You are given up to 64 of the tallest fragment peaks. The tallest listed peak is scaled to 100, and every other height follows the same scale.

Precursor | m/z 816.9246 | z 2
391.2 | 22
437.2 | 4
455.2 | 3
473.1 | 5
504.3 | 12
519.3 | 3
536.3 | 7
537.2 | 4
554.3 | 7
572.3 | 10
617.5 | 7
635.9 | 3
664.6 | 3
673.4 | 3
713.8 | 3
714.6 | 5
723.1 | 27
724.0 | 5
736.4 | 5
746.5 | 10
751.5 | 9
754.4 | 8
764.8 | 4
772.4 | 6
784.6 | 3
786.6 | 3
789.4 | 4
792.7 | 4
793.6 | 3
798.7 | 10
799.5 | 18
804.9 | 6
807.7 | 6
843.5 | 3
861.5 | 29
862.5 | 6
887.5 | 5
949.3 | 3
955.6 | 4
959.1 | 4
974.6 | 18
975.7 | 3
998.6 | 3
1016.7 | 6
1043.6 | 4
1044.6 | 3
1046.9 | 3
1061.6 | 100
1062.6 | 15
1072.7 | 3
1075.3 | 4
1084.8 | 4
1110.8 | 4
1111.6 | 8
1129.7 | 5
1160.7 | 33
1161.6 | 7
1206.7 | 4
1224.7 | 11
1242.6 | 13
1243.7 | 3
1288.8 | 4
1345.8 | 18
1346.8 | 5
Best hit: STVGQVSLDELLSER (secure, 99%)
Precursor error: -1.2 ppm
Matched intensity: 72%
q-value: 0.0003
Order not shown by the fragments: S1-T2, S13-R15
Peak identities:
391.2 | 22 y3
437.2 | 4 ?
455.2 | 3 b5-H2O
473.1 | 5 ?
504.3 | 12 y4
519.3 | 3 ?
536.3 | 7 ?
537.2 | 4 ?
554.3 | 7 b6-H2O
572.3 | 10 b6
617.5 | 7 y5
635.9 | 3 ?
664.6 | 3 ?
673.4 | 3 y12^2+
713.8 | 3 ?
714.6 | 5 ?
723.1 | 27 y13^2+
724.0 | 5 ?
736.4 | 5 ?
746.5 | 10 y6
751.5 | 9 ?
754.4 | 8 b8-H2O
764.8 | 4 ?
772.4 | 6 b8
784.6 | 3 ?
786.6 | 3 ?
789.4 | 4 ?
792.7 | 4 ?
793.6 | 3 ?
798.7 | 10 ?
799.5 | 18 ?
804.9 | 6 ?
807.7 | 6 ?
843.5 | 3 y7-H2O
861.5 | 29 y7
862.5 | 6 y7 iso1
887.5 | 5 b9
949.3 | 3 ?
955.6 | 4 ?
959.1 | 4 ?
974.6 | 18 y8
975.7 | 3 y8 iso1
998.6 | 3 b10-H2O
1016.7 | 6 ?
1043.6 | 4 y9-H2O
1044.6 | 3 ?
1046.9 | 3 ?
1061.6 | 100 y9
1062.6 | 15 y9 iso1
1072.7 | 3 ?
1075.3 | 4 ?
1084.8 | 4 ?
1110.8 | 4 ?
1111.6 | 8 b11-H2O
1129.7 | 5 b11
1160.7 | 33 y10
1161.6 | 7 y10 iso1
1206.7 | 4 ?
1224.7 | 11 b12-H2O
1242.6 | 13 b12
1243.7 | 3 b12 iso1
1288.8 | 4 y11
1345.8 | 18 y12
1346.8 | 5 y12 iso1

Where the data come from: The peptides result from digestion with trypsin. Fragment spectra were generated by CID and measured on LTQ Orbitrap Velos. The fragment scans are low resolution (about ±0.5 m/z).